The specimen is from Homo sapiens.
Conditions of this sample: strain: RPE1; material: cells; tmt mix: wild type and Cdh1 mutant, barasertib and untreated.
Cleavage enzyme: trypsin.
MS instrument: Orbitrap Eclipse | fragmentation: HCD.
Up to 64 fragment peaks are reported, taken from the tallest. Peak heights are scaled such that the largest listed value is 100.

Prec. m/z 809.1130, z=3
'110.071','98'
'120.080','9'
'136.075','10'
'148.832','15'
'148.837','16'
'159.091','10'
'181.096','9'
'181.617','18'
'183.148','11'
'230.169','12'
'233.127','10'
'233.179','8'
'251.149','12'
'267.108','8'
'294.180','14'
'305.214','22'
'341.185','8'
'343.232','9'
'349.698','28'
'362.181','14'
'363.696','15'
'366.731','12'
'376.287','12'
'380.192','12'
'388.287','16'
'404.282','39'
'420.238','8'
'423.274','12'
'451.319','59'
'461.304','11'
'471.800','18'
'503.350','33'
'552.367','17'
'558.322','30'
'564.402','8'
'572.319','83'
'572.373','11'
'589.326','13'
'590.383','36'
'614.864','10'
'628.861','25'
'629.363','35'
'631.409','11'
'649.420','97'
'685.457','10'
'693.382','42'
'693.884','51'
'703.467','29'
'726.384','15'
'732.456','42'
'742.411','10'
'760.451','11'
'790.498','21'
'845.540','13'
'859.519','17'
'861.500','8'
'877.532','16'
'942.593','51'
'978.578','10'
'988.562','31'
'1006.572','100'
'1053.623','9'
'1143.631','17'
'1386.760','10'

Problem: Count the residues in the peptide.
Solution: It contains 16 residues.

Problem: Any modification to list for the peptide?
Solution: Yes, as follows: a TMTpro tag on the N-terminus, phosphorylation on T13 and a TMTpro tag on K16.

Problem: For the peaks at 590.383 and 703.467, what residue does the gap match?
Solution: Delta = 113.084; match: leucine or isoleucine (L/I) (residue mass 113.084).

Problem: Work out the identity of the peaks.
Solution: 451.319 y1 | 552.367 y2 | 649.420 y3 | 404.282 b1 | 503.350 b2 | 590.383 b3 | 703.467 b4 | 790.498 b5 | 877.532 b6 | 1006.572 b7 | 1143.631 b8 | 572.319 b8(2+) | 628.861 b9(2+) | 693.382 b10(2+) | 631.409 y3-18 | 732.456 y4-98 | 366.731 y4-98(2+) | 845.540 y5-98 | 423.274 y5-98(2+) | 942.593 y6-98 | 471.800 y6-98(2+) | 572.373 b3-18 | 685.457 b4-18 | 859.519 b6-18 | 988.562 b7-18 | 376.287 a1 | 978.578 a7 | 251.149 internal HL | 267.108 internal EH | 362.181 internal EHL-18 | 380.192 internal EHL | 110.071 imm. H | 305.214 cleaved tag | 629.363 b9(2+)+i | 693.884 b10(2+)+i

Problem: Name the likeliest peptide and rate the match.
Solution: [TMTpro]-VVSISSEHLEPIT[Phospho]PTK[TMTpro] (high)